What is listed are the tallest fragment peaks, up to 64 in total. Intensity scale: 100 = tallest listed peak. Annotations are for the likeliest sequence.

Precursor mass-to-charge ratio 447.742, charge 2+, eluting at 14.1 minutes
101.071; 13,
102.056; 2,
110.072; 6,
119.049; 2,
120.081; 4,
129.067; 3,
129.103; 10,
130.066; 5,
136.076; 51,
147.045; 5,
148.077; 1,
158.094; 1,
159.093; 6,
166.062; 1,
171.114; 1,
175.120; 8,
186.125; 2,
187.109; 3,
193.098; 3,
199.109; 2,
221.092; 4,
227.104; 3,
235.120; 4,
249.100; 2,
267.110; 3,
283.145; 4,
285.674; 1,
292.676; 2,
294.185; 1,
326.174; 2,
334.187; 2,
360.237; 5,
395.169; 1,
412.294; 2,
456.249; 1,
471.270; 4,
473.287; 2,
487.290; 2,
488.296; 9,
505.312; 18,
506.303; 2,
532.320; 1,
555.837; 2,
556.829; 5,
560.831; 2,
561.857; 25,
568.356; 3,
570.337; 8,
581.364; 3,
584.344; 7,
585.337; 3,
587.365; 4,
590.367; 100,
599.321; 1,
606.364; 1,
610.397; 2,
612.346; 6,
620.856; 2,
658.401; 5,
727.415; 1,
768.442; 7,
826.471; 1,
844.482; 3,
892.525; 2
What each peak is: 487.290 = y5, 584.344 = y6, 292.676 = y6++, 129.103 = y1-H2O, 186.125 = y2-H2O, 187.109 = y2-NH3, 283.145 = a2, 120.081 = immonium F, 136.076 = immonium Y
Match: FYPPVSGK (prob. 80%)
Precursor neutral mass: 893.469 Da
Another precursor seems to contribute: GAEHPHLAQKPEVWAVQGKR/5 at m/z 448.44, with 129.067 = b2, 175.120 = y1, 360.237 = y3, 395.169 = b4, 488.296 = y4, 587.365 = y5, 658.401 = y6, 844.482 = y7

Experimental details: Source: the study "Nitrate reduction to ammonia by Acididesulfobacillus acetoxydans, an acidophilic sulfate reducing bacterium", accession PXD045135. The sample was sourced from Acididesulfobacillus acetoxydans. The sample: strain: DSM 29876; material: cells; medium: anoxic basal medium with glycerol and yeast extract; time: mid-exponential phase; treatment: sulfate as electron acceptor (20 mM sulfate). The proteins underwent trypsin digestion. Setup: Orbitrap Exploris 480, HCD.